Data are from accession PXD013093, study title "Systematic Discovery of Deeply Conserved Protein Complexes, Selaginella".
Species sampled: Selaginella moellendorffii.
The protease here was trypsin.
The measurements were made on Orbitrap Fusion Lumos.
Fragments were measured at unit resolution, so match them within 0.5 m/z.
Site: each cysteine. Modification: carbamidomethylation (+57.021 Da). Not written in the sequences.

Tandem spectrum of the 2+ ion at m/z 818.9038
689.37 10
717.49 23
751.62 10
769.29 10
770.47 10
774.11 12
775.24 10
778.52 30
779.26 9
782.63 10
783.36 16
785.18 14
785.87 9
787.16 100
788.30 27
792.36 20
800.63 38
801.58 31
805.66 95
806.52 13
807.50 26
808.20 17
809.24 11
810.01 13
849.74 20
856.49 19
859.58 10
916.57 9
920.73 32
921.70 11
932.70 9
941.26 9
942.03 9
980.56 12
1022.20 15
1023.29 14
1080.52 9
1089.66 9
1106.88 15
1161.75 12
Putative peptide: SKDEAWAAGGSGM[+15.9949]LLK - very likely, 90%
Modified residues: oxidation on M13; Formula: C70H113N19O24S; Calculated monoisotopic mass: 1635.7927 Da; Stretches of unproven order: S1-A5, G10-K16
What each peak is:
717.49: b6
778.52: y8
810.01: prec-H2O++
849.74: y9
859.58: b8
916.57: b9
920.73: y10
921.70: y10 isotope
1106.88: y11